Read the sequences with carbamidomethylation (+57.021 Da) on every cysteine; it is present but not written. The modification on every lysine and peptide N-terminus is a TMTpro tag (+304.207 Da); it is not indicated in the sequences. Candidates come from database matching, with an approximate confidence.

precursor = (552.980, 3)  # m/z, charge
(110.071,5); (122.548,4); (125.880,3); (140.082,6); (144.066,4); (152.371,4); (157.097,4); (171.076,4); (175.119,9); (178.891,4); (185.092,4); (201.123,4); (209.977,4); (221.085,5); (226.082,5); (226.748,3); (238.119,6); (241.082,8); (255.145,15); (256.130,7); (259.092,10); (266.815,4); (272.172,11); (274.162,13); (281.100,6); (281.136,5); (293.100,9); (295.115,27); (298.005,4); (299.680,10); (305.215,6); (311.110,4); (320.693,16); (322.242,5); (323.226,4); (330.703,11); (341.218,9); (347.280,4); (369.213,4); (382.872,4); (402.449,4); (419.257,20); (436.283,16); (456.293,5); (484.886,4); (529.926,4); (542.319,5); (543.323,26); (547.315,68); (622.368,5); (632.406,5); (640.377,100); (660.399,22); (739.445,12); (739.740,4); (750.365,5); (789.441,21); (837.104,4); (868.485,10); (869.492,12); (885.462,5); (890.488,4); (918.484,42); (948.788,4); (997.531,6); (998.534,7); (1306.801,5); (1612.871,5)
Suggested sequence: NQLEEVPSALPR
Posterior probability: 0.99
Intensity explained: 65%; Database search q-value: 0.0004; Protein: Prolargin (PRELP, P51888); Order not shown by the fragments: A9-L10
Fragment annotation: 157.10 int. PS-CO | 175.12 y(1) | 185.09 int. PS | 238.12 int. PSA-H2O | 241.08 int. EE-H2O | 255.15 y(2)-NH3 | 256.13 int. PSA | 259.09 int. EE | 272.17 y(2) | 305.22 cleaved tag | 320.69 y(6)++ | 369.21 int. PSAL | 419.26 b(1) | 456.29 y(4) | 543.32 y(5) | 547.32 b(2) | 622.37 y(6)-H2O | 632.41 a(3) | 640.38 y(6) | 660.40 b(3) | 739.45 y(7) | 789.44 b(4) | 868.49 y(8) | 890.49 a(5) | 918.48 b(5) | 997.53 y(9) | 998.53 y(9) M+1

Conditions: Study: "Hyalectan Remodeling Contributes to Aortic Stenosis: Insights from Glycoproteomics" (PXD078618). The sample was sourced from Homo sapiens. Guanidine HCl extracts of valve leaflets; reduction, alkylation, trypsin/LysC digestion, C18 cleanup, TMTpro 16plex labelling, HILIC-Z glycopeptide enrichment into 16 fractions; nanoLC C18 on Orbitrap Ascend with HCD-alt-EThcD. Recorded for this sample: material: aortic valve leaflet; extract: guanidine HCl extract, glycopeptide enriched (HILIC-Z); multiplexed groups: control valve, noncalcified and calcified regions of diseased valve, pooled reference. Proteins were cut into peptides with trypsin. Note that the data were acquired on Orbitrap Ascend with HCD fragmentation.